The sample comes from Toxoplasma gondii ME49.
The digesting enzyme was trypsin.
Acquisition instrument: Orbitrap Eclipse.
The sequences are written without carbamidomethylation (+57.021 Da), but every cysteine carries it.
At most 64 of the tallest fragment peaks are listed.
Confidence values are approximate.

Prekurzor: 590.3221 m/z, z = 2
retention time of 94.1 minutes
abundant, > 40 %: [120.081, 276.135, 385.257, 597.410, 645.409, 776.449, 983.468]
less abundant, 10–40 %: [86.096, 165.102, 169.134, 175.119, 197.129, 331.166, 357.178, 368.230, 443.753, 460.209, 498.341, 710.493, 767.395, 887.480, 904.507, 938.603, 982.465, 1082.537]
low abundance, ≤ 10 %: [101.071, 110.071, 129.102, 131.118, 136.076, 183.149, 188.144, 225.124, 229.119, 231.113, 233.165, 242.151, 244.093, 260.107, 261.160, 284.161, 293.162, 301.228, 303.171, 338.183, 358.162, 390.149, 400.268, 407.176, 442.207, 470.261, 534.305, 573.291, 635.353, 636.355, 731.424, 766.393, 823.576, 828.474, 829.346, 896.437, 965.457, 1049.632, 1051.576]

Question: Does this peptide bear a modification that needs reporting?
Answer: Modifications to report: none.

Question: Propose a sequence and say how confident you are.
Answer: GAFQMFLPLR
Estimated confidence: 99%
Other contenders: none close

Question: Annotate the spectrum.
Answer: 776.45: y6, 645.41: y5, 120.08: imm. F, 385.26: y3, 276.14: b3, 904.51: y7, 498.34: y4, 86.10: imm. L/I, 887.48: y7-NH3, 175.12: y1, 368.23: y3-NH3, 101.07: a2, 1051.58: y8, 407.18: int(FQM), 233.17: int(FL-CO), 261.16: int(FL), 260.11: int(QM)

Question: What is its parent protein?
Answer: Acyltransferase (TGME49_226370, A0A125YU58), residues 312 to 321.

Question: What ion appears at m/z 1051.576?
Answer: The m/z 1051.576 peak is y8, meaning the last 8 residues (FQMFLPLR), charge 1+.